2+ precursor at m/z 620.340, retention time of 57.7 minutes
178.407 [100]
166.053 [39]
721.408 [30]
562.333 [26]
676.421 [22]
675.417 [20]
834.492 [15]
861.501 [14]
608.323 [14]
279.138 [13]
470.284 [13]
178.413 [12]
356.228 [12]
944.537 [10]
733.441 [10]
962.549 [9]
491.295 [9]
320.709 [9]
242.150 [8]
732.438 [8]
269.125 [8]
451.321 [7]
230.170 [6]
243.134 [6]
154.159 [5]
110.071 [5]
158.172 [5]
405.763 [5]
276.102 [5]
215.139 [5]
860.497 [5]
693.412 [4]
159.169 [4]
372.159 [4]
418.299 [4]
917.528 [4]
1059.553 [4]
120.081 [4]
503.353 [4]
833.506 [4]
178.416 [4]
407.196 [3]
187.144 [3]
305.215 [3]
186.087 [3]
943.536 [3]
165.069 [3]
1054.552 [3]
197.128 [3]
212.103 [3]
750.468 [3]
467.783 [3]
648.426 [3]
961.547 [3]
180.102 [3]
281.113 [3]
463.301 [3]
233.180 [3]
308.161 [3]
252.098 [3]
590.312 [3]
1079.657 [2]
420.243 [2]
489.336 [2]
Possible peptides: {"(+304.21)-WAIGQTLM(+15.99)": 0.99}
Modifications: a TMTpro tag on the N-terminus and oxidation on M8
Chemical formula: C50[13C]7H91N11[15N]2O15S
Explained intensity: 26%
Bonds covered: 7 of 7
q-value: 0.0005
Protein match: COMM domain-containing protein 7 (COMMD7, Q86VX2)
Species: Homo sapiens
Neutral mass: 1238.665 Da
Peptide ends: one end was not made by the enzyme
Stretches of unproven order: none
Assigned peaks: 166.053 (y(1)), 215.139 (y(2)-CH4SO), 242.150 (internal-AIG), 279.138 (y(2)), 305.215 (intact tag), 463.301 (a(1)), 491.295 (b(1)), 562.333 (b(2)), 675.417 (b(3)), 732.438 (b(4)), 860.497 (b(5)), 943.536 (b(6)-H2O), 961.547 (b(6))

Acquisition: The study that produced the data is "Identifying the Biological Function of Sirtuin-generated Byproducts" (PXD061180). Biological source: Homo sapiens. Conditions of this sample: strain: HCT116; material: cell lysate; extract: soluble fraction after 48-58 °C heat gradient; multiplexed treatments: water control, O-acetyl-ADP-ribose, ADP-ribose, nicotinamide, NAD, AMP (1 mM each). Digest: trypsin. Fragmentation was carried out by HCD, with Orbitrap Fusion Lumos as the instrument.